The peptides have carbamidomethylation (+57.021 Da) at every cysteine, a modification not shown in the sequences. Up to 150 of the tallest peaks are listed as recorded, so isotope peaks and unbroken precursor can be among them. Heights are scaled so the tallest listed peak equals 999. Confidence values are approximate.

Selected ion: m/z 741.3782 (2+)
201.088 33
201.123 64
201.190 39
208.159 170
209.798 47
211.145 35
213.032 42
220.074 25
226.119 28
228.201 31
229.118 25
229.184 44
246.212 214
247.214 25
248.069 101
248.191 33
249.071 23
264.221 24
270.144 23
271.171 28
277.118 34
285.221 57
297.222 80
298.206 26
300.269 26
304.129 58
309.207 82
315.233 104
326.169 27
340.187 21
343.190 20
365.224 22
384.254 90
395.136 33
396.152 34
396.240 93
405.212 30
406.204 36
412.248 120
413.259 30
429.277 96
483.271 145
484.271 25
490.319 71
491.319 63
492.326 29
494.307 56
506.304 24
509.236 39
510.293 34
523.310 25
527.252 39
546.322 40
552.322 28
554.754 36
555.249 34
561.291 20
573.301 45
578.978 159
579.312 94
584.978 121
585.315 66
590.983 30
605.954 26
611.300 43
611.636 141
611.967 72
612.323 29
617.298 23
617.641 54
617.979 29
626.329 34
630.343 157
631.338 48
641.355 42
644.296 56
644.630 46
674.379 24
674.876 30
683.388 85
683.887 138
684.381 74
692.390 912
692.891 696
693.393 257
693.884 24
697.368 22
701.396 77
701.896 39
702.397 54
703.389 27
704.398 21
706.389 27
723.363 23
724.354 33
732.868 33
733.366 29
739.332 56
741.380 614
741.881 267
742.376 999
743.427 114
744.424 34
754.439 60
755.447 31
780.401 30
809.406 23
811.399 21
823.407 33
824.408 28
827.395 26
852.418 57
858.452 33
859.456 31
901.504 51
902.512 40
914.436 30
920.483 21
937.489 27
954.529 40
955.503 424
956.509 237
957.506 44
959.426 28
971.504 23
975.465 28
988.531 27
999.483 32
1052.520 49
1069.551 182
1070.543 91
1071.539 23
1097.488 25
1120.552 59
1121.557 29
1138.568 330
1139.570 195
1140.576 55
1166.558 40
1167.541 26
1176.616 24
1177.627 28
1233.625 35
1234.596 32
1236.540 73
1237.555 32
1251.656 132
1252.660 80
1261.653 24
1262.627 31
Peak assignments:
208.159 y2 +GK[+4.0251]
309.207 y3 +T
396.240 y4 +S
483.271 y5 +S
630.343 y6 +F
743.427 y7 +I
858.452 y8 +D
955.503 y9 +P
1069.551 y10 +N
1236.540 y11 +S[+79.9663]
246.212 b2 +K[+4.0251]L
527.252 b4 +S[+79.9663]N
739.332 b6 +PD
852.418 b7 +I
999.483 b8 +F
612.323 y6-18
937.489 y9-18
1052.520 y10-17
1138.568 y11-98
1251.656 y12-98
626.329 y12-98^2+
228.201 b2-18
229.184 b2-17
315.233 b3-98
429.277 b4-98
509.236 b4-18
641.355 b6-98
754.439 b7-98
901.504 b8-98
988.531 b9-98
1176.616 b11-98
692.390 precursor-98^2+
732.868 precursor-17^2+
741.380 precursor^2+
201.123 DI-28 internal
229.118 DI internal
326.169 PDI internal
395.136 LS[+79.9663]N internal
247.214 b2 isotope
484.271 y5 isotope
692.891 precursor-98^2+ isotope
693.393 precursor-98^2+ 2nd isotope
733.366 precursor-17^2+ isotope
741.881 precursor^2+ isotope
744.424 y7 isotope
755.447 b7-98 isotope
859.456 y8 isotope
902.512 b8-98 isotope
956.509 y9 isotope
957.506 y9 2nd isotope
1139.570 y11-98 isotope
1140.576 y11-98 2nd isotope
1177.627 b11-98 isotope
1252.660 y12-98 isotope
Putative peptide: K[+4.0251]LS[+79.9663]NPDIFSSTGK[+4.0251]
Confidence in the match: almost certain, 99%
Lower-ranked matches: nothing close
PTMs: a SILAC label on K1, phosphorylation on S3 and a SILAC label on K13
Chemical formula: C61H93[2H]8N16O24P
Calculated monoisotopic mass: 1480.7414 Da
Error: +0.3 ppm
Protein: Microtubule-associated serine/threonine-protein kinase 2 (MAST2, Q6P0Q8)
Location: 72-84
Protein's organism: Homo sapiens
Order not fixed by the main ion series: K1-L2, G12-K13

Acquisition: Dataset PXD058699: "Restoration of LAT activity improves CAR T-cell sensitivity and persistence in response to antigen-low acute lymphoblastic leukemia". The sample derives from Homo sapiens. Sample conditions: strain: Jurkat (CD22BBz CAR clone) co-incubated with NALM6; material: cells; time: 15 min co-incubation; extract: phosphopeptides (TiO2 and Fe-NTA enrichment); fraction: high pH fraction 5. Proteins were digested with trypsin. Instrument: Q Exactive HF-X; fragmentation: HCD.